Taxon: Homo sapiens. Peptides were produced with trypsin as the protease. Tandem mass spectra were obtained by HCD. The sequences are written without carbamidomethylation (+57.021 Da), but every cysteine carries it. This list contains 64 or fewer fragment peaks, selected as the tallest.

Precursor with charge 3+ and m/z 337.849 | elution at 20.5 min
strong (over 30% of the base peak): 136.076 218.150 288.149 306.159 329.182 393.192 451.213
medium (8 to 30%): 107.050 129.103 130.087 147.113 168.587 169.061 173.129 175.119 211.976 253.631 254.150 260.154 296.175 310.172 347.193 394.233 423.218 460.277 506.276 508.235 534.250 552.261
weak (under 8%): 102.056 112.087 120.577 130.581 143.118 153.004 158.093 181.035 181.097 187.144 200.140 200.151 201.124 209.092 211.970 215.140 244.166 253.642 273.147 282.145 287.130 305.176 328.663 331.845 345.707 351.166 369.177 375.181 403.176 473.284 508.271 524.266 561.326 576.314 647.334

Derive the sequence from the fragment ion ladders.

Precursor record: m/z 337.849 | charge 3+ | neutral mass 1010.525 Da.

y series, C-terminal residue first, counted from water plus a proton (19.018):
y1 147.113: +128.095 = K
y2 218.150: +71.037 = A
y3 347.193: +129.043 = E
y4 460.277: +113.084 = L/I
y5 561.326: +101.049 = T
From the last y ion to the intact peptide (MH+): 450.21 = a gap (residues unknown)

Take a proton (1.007) as the start and read the b series from the N-terminus:
b2 288.149: +287.142 = maybe M + R, or T + W; order not shown
b3 451.213: +163.064 = Y
b4 552.261: +101.048 = T

Reading, N- to C-terminus: [gap 287.142]YTLEAK (unresolved stretches are given as masses). Any L could be I.

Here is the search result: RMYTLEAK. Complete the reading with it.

- RM: calculated 287.142, observed 287.142
Total: 1010.522 Da calculated, 1010.525 Da from the precursor.

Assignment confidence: secure, 99%
Assigned peaks:
147.113  y1
218.150  y2
347.193  y3
460.277  y4
561.326  y5
288.149  b2
451.213  b3
552.261  b4
129.103  y1-H2O
130.087  y1-NH3
200.140  y2-H2O
201.124  y2-NH3
329.182  y3-H2O
534.250  b4-H2O
647.334  b5-H2O
260.154  a2
423.218  a3
524.266  a4
331.845  p-H2O³⁺
187.144  int TL-CO
215.140  int TL
102.056  Imm-E
112.087  Imm-R-NH3
136.076  Imm-Y